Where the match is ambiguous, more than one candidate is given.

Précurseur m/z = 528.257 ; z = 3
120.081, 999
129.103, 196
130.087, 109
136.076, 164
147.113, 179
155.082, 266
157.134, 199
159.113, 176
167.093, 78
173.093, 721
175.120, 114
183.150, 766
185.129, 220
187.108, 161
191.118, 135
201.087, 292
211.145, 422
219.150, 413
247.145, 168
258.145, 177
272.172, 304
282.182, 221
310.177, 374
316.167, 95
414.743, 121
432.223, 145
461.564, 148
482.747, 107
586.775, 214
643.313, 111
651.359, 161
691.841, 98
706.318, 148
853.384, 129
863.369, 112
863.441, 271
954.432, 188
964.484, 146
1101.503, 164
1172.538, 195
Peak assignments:
ion	m/z
imm F	120.081
y1-H2O	129.103
y1-NH3	130.087
imm Y	136.076
y1	147.113
LA-CO internal	157.134
a2	173.093
PL-CO internal	183.150
LA internal	185.129
b2	201.087
PL internal	211.145
PLA internal	282.182
y2	310.177
y11 3+	461.564
y9 2+	586.775
y10 2+	643.313
y11 2+	691.841
y5	706.318
y6	853.384
y7	954.432
b9	964.484
y8	1101.503
y9	1172.538
Best hit: AEPLAFTFSH(+57.02)DYK
Conf.: medium
Alternative assignments: AEPLAFTFSHD(+57.02)YK, very low
Neutral mass: 1581.749 Da

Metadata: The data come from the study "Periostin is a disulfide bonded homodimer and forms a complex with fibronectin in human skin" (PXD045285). The sample under study is from Homo sapiens. Protein digestion was performed with trypsin. The spectra come from Orbitrap Eclipse, and fragmentation was by HCD.